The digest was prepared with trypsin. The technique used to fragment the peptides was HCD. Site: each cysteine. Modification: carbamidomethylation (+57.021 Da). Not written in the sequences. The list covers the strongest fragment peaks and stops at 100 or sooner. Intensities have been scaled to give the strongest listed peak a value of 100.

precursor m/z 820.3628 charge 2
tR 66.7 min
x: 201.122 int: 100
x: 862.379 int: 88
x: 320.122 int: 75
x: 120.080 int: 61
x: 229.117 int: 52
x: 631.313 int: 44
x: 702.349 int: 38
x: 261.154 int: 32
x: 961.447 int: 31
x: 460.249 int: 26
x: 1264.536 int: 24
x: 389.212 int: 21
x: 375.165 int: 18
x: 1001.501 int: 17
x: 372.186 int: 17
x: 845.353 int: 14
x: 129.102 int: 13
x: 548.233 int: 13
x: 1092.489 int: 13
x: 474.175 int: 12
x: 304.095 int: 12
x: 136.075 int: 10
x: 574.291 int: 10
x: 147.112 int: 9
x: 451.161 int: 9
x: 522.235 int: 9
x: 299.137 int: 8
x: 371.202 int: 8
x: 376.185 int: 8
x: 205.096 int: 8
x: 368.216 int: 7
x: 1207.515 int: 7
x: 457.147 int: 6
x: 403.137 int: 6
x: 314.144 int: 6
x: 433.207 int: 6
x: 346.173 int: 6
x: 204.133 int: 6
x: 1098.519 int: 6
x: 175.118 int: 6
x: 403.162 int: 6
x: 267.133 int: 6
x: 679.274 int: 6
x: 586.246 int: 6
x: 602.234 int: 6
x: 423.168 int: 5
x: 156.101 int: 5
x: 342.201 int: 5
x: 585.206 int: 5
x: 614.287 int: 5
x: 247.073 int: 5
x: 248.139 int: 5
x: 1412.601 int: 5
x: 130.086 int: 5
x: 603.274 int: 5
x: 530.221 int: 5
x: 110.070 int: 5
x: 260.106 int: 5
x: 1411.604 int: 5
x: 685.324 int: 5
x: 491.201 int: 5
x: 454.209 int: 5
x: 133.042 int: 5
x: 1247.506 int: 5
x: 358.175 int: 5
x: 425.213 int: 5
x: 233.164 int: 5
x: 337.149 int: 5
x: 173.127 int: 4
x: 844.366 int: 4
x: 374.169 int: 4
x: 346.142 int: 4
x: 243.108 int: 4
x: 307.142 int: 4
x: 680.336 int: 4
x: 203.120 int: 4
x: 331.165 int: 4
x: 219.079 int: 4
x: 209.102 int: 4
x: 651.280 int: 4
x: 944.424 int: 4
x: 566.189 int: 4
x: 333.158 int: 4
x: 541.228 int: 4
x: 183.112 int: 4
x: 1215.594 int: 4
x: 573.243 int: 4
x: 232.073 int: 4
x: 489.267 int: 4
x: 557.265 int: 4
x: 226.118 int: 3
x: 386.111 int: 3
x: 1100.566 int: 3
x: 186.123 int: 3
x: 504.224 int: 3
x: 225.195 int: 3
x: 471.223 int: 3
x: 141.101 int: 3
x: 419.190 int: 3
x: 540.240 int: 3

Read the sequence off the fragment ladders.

Since the precursor at m/z 820.3628 has charge 2+, its neutral mass is 1638.711 Da.

y series, read from the C-terminus, beginning at water plus a proton (19.018):
y1 147.112: +128.094 = K
y2 204.133: +57.021 = G
y3 261.154: +57.021 = G
y4 389.212: +128.058 = Q
y5 460.249: +71.037 = A
y6 574.291: +114.042 = N
y7 631.313: +57.022 = G
y8 702.349: +71.036 = A
y9 862.379: +160.030 = C(+57.02)
y10 961.447: +99.068 = V
y11 1092.489: +131.042 = M
y12 1207.515: +115.026 = D
y13 1264.536: +57.021 = G
y14 1411.604: +147.068 = F
What is left from the last y ion to MH+: 228.11 = a mass that would fit D + L/I, or E + V

b series, read from the N-terminus, starting from a proton (1.007):
b2 229.117: +228.110 = a mass that would fit D + L/I, or E + V, or M + P
b3 376.185: +147.068 = F
b4 433.207: +57.022 = G
b5 548.233: +115.026 = D
b6 679.274: +131.041 = M

These steps get as far as [228.110 Da]FGDMVCAGNAQGGK, leaving the gaps open.

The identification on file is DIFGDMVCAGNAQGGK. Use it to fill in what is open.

DI weighs 228.111, for the gap of 228.110.
The whole peptide comes to 1638.713 Da, against 1638.711 measured.

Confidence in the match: near certain, 99%
Fragment ions: 120.080 imm F; 129.102 y1-H2O; 130.086 y1-NH3; 133.042 imm C(cam); 147.112 y1; 186.123 y2-H2O; 201.122 a2; 204.133 y2; 205.096 internal-FG; 219.079 internal-DM-CO; 229.117 b2; 232.073 internal-CA; 243.108 internal-AGN; 247.073 internal-DM; 260.106 internal-VC; 261.154 y3; 304.095 internal-GDM; 314.144 internal-NAQ; 320.122 internal-FGD; 346.142 internal-DMV; 358.175 b3-H2O; 371.202 y4-H2O; 372.186 y4-NH3; 376.185 b3; 389.212 y4; 403.137 internal-CAGN; 403.162 internal-GDMV; 433.207 b4; 451.161 internal-FGDM; 460.249 y5; 530.221 b5-H2O; 548.233 b5; 557.265 y6-NH3; 574.291 y6; 614.287 y7-NH3; 631.313 y7; 651.280 a6; 679.274 b6; 685.324 y8-NH3; 702.349 y8; 845.353 y9-NH3; 862.379 y9; 944.424 y10-NH3; 961.447 y10; 1092.489 y11; 1207.515 y12; 1247.506 y13-NH3; 1264.536 y13; 1411.604 y14; 1412.601 y14 M+1